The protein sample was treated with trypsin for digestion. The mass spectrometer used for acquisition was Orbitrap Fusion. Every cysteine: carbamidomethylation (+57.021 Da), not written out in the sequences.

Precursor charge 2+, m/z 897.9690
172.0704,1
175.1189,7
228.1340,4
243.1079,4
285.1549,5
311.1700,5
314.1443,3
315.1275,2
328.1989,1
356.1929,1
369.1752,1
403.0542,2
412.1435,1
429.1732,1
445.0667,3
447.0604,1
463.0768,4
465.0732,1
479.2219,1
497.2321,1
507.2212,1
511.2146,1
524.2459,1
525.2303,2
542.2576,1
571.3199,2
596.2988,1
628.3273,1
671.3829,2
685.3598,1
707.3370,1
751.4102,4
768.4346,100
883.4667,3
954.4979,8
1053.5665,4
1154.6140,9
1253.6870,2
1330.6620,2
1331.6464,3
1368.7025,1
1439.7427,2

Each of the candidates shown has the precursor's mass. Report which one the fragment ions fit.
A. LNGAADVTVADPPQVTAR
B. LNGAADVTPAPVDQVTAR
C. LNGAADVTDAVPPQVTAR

Option A: LNGAADVTVADPPQVTAR. How many b and y ions does each candidate match? 14 for A, 10 for B and 12 for C.

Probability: 99%
Peak annotations:
172.0704 internal NG
175.1189 y1
228.1340 b2
243.1079 internal NGA
285.1549 b3
314.1443 internal NGAA
315.1275 internal GAAD
328.1989 a4
356.1929 b4
524.2459 b6-H2O
525.2303 b6-NH3
542.2576 b6
671.3829 y6
751.4102 y7-NH3
768.4346 y7
883.4667 y8
954.4979 y9
1053.5665 y10
1154.6140 y11
1253.6870 y12
1331.6464 b14-H2O
1368.7025 y13
1439.7427 y14